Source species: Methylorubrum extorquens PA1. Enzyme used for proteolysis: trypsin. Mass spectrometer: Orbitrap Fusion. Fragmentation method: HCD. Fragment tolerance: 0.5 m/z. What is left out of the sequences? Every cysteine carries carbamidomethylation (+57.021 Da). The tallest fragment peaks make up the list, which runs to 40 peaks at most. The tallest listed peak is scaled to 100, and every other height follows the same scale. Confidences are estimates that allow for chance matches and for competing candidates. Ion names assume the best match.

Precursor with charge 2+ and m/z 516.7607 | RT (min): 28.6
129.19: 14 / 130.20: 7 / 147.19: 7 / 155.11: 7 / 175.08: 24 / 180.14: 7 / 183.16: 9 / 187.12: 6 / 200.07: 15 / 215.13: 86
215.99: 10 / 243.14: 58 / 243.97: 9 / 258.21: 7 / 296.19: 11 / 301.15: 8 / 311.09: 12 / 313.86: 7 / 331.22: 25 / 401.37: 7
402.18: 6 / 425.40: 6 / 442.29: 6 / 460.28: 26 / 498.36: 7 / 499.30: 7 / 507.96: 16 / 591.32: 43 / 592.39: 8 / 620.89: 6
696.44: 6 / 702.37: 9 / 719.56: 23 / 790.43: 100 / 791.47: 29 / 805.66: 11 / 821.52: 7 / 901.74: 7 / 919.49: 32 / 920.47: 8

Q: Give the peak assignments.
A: y1 (175.08) | y3 (331.22) | y4 (460.28) | y5 (591.32) | y6 (719.56) | y7 (790.43) | y8 (919.49) | b2 (243.14) | b6 (702.37) | b3-H2O (296.19) | a2 (215.13) | p-H2O++ (507.96) | y5 M+1 (592.39) | y7 M+1 (791.47) | y8 M+1 (920.47)

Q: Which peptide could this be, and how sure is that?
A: IEAQMEGVR
Confidence: confident